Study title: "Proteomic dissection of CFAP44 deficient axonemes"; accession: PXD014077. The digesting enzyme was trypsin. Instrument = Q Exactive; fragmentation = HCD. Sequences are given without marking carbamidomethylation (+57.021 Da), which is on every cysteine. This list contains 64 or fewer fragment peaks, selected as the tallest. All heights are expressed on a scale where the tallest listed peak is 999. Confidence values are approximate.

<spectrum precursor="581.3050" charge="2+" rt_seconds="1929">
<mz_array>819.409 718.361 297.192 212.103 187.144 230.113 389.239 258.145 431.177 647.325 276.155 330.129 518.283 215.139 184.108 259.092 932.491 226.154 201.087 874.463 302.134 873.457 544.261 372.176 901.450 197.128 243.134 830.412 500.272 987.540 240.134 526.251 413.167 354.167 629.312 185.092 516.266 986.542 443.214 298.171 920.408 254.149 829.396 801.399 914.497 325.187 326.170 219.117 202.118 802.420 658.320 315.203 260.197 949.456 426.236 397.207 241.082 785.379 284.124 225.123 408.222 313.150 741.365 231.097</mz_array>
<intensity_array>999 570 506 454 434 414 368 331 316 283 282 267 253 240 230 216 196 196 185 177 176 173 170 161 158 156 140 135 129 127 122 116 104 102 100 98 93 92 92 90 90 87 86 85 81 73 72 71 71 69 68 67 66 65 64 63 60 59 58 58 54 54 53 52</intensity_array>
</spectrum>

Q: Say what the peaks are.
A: y2 +EK 276.155, y3 +L 389.239, y4 +E 518.283, y5 +E 647.325, y6 +A 718.361, y7 +T 819.409, y8 +L 932.491, b3 +AGT 230.113, y2-H2O 258.145, y4-H2O 500.272, y5-H2O 629.312, y7-H2O 801.399, b3-H2O 212.103, b4-H2O 325.187, b5-H2O 426.236, a3 202.118, int TL-CO 187.144, int TL-H2O 197.128, int AE 201.087, int TL 215.139, int EL-H2O 225.123, int EE-CO 231.097, int EE-H2O 241.082, int EL 243.134, int EE 259.092, int TAE-H2O 284.124, int TAE 302.134, int AEE 330.129, int EEL-H2O 354.167, int EEL 372.176, int TAEE 431.177, int AEEL 443.214

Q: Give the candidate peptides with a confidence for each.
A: AGTLTAEELEK (99%)

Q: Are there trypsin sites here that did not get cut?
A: There are none.